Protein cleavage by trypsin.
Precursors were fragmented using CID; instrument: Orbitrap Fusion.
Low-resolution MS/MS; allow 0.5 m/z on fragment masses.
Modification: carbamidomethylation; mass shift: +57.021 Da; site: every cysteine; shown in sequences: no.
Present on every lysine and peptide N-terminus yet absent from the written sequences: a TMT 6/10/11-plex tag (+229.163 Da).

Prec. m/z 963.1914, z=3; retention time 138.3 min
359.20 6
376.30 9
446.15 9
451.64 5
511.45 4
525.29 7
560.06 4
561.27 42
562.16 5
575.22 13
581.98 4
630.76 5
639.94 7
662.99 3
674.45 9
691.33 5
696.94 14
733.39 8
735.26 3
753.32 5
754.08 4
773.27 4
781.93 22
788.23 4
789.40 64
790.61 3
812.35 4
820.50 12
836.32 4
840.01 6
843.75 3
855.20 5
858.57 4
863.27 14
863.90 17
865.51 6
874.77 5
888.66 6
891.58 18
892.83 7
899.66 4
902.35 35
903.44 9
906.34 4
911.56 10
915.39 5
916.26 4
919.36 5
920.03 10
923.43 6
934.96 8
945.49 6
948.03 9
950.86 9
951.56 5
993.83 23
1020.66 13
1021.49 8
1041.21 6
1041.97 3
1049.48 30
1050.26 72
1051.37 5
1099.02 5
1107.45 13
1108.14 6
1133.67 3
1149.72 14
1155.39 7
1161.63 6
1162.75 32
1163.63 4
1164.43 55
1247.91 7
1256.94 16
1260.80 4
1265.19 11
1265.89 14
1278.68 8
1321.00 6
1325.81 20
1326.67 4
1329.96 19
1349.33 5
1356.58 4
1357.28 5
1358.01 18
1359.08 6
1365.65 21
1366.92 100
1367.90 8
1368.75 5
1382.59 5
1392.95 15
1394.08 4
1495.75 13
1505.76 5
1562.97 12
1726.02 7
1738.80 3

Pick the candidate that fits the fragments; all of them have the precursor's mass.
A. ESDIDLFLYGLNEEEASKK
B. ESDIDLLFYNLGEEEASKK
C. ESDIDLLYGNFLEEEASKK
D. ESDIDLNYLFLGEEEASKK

Answer: A
Tally of matched b and y ions: 36 for A, 28 for B, 24 for C and 23 for D.

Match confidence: near certain
Ions assigned: 376.30 (y1 +K), 733.39 (y2 +K), 820.50 (y3 +S), 891.58 (y4 +A), 1020.66 (y5 +E), 1149.72 (y6 +E), 1278.68 (y7 +E), 639.94 (y7^2), 1392.95 (y8 +N), 696.94 (y8^2), 1505.76 (y9 +L), 1562.97 (y10 +G), 781.93 (y10^2), 1726.02 (y11 +Y), 863.90 (y11^2), 920.03 (y12^2 +L), 993.83 (y13^2 +F), 1050.26 (y14^2 +L), 1107.45 (y15^2 +D), 1164.43 (y16^2 +I), 1265.19 (y18^2 +SD), 359.20 (b1 +E), 446.15 (b2 +S), 561.27 (b3 +D), 674.45 (b4 +I), 789.40 (b5 +D), 902.35 (b6 +L), 1049.48 (b7 +F), 1162.75 (b8 +L), 1325.81 (b9 +Y), 1382.59 (b10 +G), 1495.75 (b11 +L), 1738.80 (b13 +NE), 934.96 (b14^2 +E), 1256.94 (b18^2), 1260.80 (y7-18), 562.16 (b3 iso1), 903.44 (b6 iso1), 1021.49 (y5 iso1), 1163.63 (b8 iso1), 1326.67 (b9 iso1), 1394.08 (y8 iso1)